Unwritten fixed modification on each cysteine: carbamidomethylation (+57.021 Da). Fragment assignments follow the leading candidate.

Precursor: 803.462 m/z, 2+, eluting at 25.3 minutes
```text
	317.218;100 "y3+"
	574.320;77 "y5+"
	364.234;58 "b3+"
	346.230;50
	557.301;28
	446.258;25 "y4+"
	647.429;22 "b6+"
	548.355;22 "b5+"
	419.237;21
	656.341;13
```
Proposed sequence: HLLLAVRNDQELGK
Chance of being right: 0.90
Other candidates: n/a
Share of listed intensity explained: 73%
Bonds covered: 6 of 13
Precursor neutral mass: 1604.909 Da
Residues whose order the peaks leave open: H1-L3, L4-A5, R7-D9, L12-K14

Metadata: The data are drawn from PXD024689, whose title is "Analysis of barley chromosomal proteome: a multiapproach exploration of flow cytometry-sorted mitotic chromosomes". Sample: Hordeum vulgare. The study characterises the proteome of barley mitotic metaphase chromosomes purified by flow cytometric sorting, testing several nuclease-assisted protein extraction and peptide fractionation protocols. Enrichment of chromosomal proteins was assessed against the original root-tip homogenate and the chromosome-depleted fraction. Sample conditions: strain: Morex. The proteins were cleaved with trypsin. Instrument: maXis.